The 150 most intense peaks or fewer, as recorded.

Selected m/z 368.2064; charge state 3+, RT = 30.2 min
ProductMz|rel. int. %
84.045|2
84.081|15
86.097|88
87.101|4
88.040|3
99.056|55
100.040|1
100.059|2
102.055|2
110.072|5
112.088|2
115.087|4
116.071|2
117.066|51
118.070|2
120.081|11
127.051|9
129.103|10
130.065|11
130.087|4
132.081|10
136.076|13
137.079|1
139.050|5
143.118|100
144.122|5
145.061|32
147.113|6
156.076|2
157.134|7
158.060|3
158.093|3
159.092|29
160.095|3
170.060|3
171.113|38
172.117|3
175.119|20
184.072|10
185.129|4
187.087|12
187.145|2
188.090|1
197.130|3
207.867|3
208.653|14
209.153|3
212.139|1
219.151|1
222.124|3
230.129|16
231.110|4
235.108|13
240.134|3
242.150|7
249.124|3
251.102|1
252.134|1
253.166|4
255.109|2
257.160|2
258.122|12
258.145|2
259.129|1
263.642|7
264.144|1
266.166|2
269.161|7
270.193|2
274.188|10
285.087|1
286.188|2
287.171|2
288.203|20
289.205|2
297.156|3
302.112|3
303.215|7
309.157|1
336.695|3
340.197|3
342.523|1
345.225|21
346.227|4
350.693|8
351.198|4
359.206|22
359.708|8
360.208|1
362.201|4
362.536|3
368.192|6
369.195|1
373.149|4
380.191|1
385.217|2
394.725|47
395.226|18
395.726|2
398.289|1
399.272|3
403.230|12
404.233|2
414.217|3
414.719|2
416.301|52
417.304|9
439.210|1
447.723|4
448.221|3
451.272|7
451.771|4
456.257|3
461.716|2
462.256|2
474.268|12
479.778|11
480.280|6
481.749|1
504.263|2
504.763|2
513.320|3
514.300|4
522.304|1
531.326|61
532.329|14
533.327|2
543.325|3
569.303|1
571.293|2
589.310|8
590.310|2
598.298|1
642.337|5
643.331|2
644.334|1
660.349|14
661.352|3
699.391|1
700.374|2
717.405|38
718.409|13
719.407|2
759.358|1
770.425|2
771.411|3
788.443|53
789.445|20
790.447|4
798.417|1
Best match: GSGIAWDLRK [firm, 99%]
Modifications: none
Theoretical neutral mass: 1101.5931 Da
Mass error: +3.9 ppm
Bond coverage: 8 of 9
Order taken from the database: G1-S2
Peak assignments: 143.118 (int(GI-CO)), 86.097 (immonium L/I), 531.326 (y4), 788.443 (y6), 416.301 (y3), 117.066 (a2), 394.725 (y6++), 717.405 (y5), 171.113 (int(GI)), 145.061 (b2), 159.092 (immonium W), 359.206 (y5++), 789.445 (y6 isotope), 395.226 (y6++ isotope), 230.129 (int(AW-CO)), 84.081 (immonium K-NH3), 208.653 (y3++), 532.329 (y4 isotope), 718.409 (y5 isotope), 258.122 (int(AW)), 479.778 (y8++), 184.072 (b3-H2O), 129.103 (y1-H2O), 417.304 (y3 isotope), 127.051 (b2-H2O), 350.693 (y5-NH3++), 359.708 (y5++ isotope), 242.150 (int(GIA)), 303.215 (y2), 451.272 (y7++), 157.134 (int(IA-CO)), 147.113 (y1), 480.280 (y8++ isotope), 144.122 (int(GI-CO) isotope), 87.101 (immonium L/I isotope), 185.129 (int(IA)), 373.149 (int(AWD)), 514.300 (y4-NH3), 790.447 (y6 2nd isotope), 130.087 (y1-NH3), 362.201 (precursor-H2O+++), 351.198 (y5-NH3++ isotope), 451.771 (y7++ isotope), 513.320 (y4-H2O), 172.117 (int(GI) isotope), 88.040 (immonium D), 209.153 (y3++ isotope), 160.095 (immonium W isotope), 362.536 (precursor-H2O+++ isotope), 240.134 (int(SGI-H2O)), 297.156 (b4-H2O), 302.112 (int(WD)), 771.411 (y6-NH3), 399.272 (y3-NH3), 385.217 (int(DLR)), 286.188 (y2-NH3), 270.193 (int(LR)), 700.374 (y5-NH3), 719.407 (y5 2nd isotope), 112.088 (immonium R-NH3), 257.160 (y4-H2O++), 118.070 (a2 isotope), 258.145 (int(SGI)), 266.166 (y4++), 770.425 (y6-H2O), 395.726 (y6++ 2nd isotope), 533.327 (y4 2nd isotope), 398.289 (y3-H2O), 699.391 (y5-H2O), 360.208 (y5++ 2nd isotope)

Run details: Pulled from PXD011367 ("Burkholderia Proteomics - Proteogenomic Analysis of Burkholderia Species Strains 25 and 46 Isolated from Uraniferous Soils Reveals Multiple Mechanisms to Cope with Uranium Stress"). The sample derives from Burkholderia sp. H5.7(2011). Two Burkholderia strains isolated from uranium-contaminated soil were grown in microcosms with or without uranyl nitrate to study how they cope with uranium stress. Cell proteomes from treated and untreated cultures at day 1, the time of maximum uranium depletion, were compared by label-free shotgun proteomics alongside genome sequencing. Conditions of this sample: strain: SRS-46; genome: SAMN08567954; material: cells; treatment: untreated (no uranium); dose: 0 µM uranium; time: 1 day; medium: 4 M medium with 0.04% yeast extract. The sample was digested using trypsin. The instrument used was Q Exactive.